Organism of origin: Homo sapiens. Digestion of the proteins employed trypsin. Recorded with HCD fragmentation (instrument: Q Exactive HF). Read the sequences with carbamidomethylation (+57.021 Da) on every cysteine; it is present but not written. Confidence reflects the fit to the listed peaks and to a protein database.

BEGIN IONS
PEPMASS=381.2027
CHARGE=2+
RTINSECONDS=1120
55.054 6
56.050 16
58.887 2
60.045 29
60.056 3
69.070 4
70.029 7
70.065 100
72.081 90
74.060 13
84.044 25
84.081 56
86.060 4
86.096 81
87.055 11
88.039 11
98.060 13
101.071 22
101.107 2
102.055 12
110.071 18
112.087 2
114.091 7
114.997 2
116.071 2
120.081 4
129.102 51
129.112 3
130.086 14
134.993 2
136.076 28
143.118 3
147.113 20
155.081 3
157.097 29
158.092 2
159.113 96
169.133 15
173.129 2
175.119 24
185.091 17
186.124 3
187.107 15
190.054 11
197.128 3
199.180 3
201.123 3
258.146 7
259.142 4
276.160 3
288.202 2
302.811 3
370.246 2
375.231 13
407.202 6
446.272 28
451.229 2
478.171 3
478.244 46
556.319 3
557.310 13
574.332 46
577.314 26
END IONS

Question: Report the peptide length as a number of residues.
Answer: It contains 7 residues.

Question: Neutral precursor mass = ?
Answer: 760.391 Da, calculated as (m/z − 1.00728) × 2.

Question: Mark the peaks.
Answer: [(175.119, "y1"), (407.202, "y3"), (478.244, "y4"), (577.314, "y5"), (185.091, "b2"), (158.092, "y1-NH3"), (259.142, "y2-NH3"), (60.045, "a1"), (157.097, "a2"), (70.065, "Imm-P"), (72.081, "Imm-V"), (74.060, "Imm-T"), (112.087, "Imm-R-NH3"), (129.112, "Imm-R")]

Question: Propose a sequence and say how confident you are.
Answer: SPVAMTR (fairly confident, 90%)

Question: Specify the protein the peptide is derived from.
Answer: Laminin subunit alpha-5 (LAMA5, O15230), residues 3673 to 3679.